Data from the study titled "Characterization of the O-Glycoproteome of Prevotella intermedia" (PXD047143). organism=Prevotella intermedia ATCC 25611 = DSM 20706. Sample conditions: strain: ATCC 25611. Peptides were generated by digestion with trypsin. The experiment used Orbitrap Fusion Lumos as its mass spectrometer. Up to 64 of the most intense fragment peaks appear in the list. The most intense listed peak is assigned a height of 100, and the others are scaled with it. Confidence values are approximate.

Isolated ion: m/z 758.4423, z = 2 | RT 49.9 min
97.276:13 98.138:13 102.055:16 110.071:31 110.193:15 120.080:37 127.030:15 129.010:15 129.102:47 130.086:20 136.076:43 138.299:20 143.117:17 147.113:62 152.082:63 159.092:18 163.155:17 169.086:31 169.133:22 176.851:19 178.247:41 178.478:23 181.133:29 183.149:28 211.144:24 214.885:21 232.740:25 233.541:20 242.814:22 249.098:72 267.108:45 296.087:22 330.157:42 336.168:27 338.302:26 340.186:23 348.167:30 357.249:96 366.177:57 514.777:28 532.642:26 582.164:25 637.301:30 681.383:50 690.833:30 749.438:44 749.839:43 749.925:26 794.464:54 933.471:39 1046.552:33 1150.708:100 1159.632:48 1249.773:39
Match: [Acetyl]-HSVPLEVELLPLK
Confidence: weak, 60%
Observed mass: 1514.870 Da
Peak annotations: immonium E (102.055); immonium H (110.071); y1-H2O (129.102); y1-NH3 (130.086); y1 (147.113); a1 (152.082); internal-PL-CO (183.149); internal-PL (211.144); b2-H2O (249.098); b2 (267.108); internal-PLE (340.186); b3-H2O (348.167); y3 (357.249); b3 (366.177); b9-H2O^2+ (514.777); internal-PLEVEL (681.383); prec-H2O^2+ (749.438); prec-NH3^2+ (749.925); b8 (933.471); b9 (1046.552); y10 (1150.708); b10 (1159.632); y11 (1249.773)